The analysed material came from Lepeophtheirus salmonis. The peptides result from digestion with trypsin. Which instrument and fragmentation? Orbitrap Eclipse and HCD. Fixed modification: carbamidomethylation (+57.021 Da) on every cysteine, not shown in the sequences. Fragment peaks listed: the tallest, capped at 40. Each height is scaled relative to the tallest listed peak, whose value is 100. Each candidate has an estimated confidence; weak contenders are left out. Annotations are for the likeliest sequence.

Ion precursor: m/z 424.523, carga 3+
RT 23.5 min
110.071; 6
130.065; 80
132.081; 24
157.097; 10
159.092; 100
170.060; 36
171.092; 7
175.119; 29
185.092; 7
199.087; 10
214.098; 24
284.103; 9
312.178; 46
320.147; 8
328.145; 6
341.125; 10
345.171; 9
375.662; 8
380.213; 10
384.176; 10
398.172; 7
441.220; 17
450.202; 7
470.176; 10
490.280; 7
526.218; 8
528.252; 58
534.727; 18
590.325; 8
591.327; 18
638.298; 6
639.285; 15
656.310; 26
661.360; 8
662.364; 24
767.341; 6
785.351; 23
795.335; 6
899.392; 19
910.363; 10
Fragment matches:
imm(W)	159.092
y_4	528.252
y_2	312.178
y_1	175.119
y_5	656.310
y_6	785.351
y_7	899.392
y_8-NH3++	534.727
y_3	441.220
y_5-NH3	639.285
y_6-H2O++	384.176
a_2	345.171
y_5-NH3++	320.147
y_7++	450.202
y_5-H2O	638.298
y_6-H2O	767.341
imm(H)	110.071
Possible sequences:
- WWNEQSEHR (confident, 99%)
Modifications: none
Chemical formula: C56H74N18O17
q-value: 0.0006
Residues the ladder does not order: none